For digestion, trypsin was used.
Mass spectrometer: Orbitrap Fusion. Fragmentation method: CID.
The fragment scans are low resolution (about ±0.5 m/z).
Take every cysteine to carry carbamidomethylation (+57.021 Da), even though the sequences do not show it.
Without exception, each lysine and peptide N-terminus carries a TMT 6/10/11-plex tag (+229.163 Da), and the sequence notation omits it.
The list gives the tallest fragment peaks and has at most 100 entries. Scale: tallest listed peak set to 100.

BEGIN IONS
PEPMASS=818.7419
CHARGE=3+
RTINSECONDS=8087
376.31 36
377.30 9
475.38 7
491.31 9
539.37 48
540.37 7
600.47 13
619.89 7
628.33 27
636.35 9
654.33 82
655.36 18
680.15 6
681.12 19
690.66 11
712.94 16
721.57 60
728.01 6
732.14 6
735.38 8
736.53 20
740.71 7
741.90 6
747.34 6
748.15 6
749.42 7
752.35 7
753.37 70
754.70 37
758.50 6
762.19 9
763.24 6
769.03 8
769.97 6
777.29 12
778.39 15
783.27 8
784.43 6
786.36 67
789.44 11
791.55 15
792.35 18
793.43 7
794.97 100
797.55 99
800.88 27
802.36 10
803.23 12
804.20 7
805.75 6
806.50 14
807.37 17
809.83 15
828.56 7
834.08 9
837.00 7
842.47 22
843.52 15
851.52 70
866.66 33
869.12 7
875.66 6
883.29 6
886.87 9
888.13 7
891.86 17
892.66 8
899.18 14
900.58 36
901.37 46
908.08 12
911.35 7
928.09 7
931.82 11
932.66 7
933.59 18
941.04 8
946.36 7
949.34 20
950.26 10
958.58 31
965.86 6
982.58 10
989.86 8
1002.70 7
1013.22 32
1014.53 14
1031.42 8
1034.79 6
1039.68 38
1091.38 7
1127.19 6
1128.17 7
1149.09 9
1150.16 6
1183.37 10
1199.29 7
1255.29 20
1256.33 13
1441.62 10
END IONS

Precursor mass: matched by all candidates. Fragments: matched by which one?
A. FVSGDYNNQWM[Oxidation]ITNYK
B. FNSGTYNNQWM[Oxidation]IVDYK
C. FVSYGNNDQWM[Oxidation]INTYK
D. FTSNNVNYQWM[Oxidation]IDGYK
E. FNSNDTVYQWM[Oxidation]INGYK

It's B: FNSGTYNNQWM[Oxidation]IVDYK. Matched b and y ions: 12 for A, 18 for B, 10 for C, 7 for D and 8 for E.

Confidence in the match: near certain, 99%
Marked peaks: 376.31 -> y1 | 491.31 -> b2 | 539.37 -> y2 | 540.37 -> y2 13C | 600.47 -> y7(2+) | 628.33 -> b9(2+) | 636.35 -> y3-H2O | 654.33 -> y3 | 655.36 -> y3 13C | 721.57 -> y9(2+) or b10(2+) | 735.38 -> y4-H2O | 753.37 -> y4 | 778.39 -> y10(2+) | 794.97 -> b11(2+) | 842.47 -> b12-H2O(2+) | 851.52 -> b12(2+) | 866.66 -> y5 | 891.86 -> b13-H2O(2+) | 901.37 -> b13(2+) | 958.58 -> b14(2+) | 982.58 -> y14(2+) | 1013.22 -> b7 or y6 | 1039.68 -> y15(2+) | 1441.62 -> b10 or y9